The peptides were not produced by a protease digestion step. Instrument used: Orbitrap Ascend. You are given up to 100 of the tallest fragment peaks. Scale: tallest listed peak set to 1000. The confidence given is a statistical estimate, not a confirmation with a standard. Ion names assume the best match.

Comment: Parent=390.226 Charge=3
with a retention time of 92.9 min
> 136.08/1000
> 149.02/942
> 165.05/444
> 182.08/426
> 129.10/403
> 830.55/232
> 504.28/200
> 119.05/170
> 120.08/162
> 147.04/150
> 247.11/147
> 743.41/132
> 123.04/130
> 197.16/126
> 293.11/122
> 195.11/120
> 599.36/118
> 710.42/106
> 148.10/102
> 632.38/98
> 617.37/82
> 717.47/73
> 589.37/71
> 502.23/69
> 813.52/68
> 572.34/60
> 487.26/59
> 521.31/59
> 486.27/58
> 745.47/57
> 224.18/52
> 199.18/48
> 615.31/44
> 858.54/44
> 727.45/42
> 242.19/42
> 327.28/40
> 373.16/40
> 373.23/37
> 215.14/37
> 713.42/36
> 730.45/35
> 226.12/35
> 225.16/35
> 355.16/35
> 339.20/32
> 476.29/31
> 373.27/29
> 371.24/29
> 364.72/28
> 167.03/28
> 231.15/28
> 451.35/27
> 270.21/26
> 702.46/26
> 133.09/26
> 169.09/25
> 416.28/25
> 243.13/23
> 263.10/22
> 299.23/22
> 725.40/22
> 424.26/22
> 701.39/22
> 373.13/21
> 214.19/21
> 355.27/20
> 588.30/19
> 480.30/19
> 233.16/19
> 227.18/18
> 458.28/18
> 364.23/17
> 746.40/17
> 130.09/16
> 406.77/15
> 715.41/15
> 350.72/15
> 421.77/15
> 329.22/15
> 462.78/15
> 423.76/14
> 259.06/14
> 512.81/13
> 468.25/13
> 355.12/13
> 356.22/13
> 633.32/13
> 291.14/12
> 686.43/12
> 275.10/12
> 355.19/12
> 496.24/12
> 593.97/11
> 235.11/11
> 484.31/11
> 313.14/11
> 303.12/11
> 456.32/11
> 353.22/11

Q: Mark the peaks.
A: 120.08 [imm F]; 136.08 [imm Y]; 182.08 [y1]; 214.19 [a2]; 224.18 [b2-18]; 225.16 [b2-17]; 242.19 [b2]; 293.11 [y2-18]; 355.27 [KLL internal]; 356.22 [LLE internal]; 364.23 [b6-18^2]; 364.72 [b6-17^2]; 371.24 [b3-18]; 373.23 [b6^2]; 476.29 [a4]; 484.31 [KLLE internal]; 486.27 [b4-18]; 487.26 [b4-17]; 504.28 [b4]; 632.38 [b5]; 717.47 [a6]; 727.45 [b6-18]; 745.47 [b6]; 830.55 [a7]; 858.54 [b7]

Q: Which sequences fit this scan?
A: KLFDKLLEY
Certainty: 99%
Alternative assignments: none

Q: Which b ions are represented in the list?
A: b2, b4, b5, b6 and b7.

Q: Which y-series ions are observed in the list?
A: y1.

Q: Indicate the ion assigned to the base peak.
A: m/z 136.08 is due to imm Y, that is, the immonium ion of tyrosine.